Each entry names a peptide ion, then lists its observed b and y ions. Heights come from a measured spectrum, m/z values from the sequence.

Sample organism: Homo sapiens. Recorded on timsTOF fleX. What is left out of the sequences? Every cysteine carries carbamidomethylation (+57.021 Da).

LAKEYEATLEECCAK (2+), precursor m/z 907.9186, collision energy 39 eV
796.296 , 56 y6
906.457 , 56 b8
909.380 , 100 y7
1010.428 , 21 y8
1081.465 , 38 y9
1148.583 , 69 b10

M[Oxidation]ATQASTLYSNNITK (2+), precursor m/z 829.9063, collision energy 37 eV
820.387 , 29 b8
839.426 , 68 y7
952.510 , 29 y8
1070.482 , 74 b10
1140.589 , 100 y10

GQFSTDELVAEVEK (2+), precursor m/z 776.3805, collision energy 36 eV
521.235 , 33 b5
636.262 , 100 b6
878.389 , 37 b8
916.499 , 32 y8
977.457 , 27 b9
1031.526 , 67 y9
1048.495 , 13 b10
1132.573 , 14 y10
1219.605 , 32 y11

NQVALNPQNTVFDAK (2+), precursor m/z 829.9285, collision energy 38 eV
579.314 , 11 y5
794.404 , 2 y7
922.463 , 2 y8
979.496 , 2 b9
1019.516 , 100 y9
1133.559 , 25 y10
1179.612 , 8 b11
1317.680 , 13 y12

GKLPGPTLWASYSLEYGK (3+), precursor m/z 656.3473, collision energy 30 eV
736.401 , 62 b14^2+
859.420 , 95 y7
891.459 , 40 y16^2+
946.452 , 60 y8
950.546 , 66 b9
1017.489 , 97 y9
1021.583 , 100 b10
1108.615 , 37 b11

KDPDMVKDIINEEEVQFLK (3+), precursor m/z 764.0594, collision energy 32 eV
764.372 , 96 b13^2+
892.477 , 100 y7
929.440 , 54 b8
1024.024 , 89 y17^2+
1135.563 , 43 y9

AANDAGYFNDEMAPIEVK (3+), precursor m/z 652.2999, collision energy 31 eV
372.151 , 9 b4
656.398 , 12 y6
792.374 , 31 y14^2+
849.888 , 100 y15^2+
916.481 , 37 y8
924.385 , 30 b9
942.428 , 24 y17^2+
1031.508 , 66 y9
1039.412 , 20 b10
1145.551 , 10 y10
1168.454 , 26 b11

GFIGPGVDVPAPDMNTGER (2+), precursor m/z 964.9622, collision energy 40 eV
628.345 , 86 b7
707.314 , 100 y6
842.441 , 38 b9
919.394 , 18 y8
939.493 , 68 b10
990.431 , 61 y9
1010.531 , 35 b11
1087.484 , 58 y10
1186.552 , 41 y11

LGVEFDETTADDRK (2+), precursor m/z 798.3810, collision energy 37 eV
790.362 , 100 b7
806.400 , 36 y7
891.409 , 41 b8
935.443 , 36 y8
992.457 , 75 b9
1050.470 , 94 y9
1063.494 , 52 b10
1178.521 , 38 b11

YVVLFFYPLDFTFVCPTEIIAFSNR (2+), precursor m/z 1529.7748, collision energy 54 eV
594.299 , 79 y5
769.428 , 49 b6
932.492 , 100 b7
949.510 , 23 y8
1029.544 , 58 b8
1142.629 , 35 b9
1147.611 , 54 y10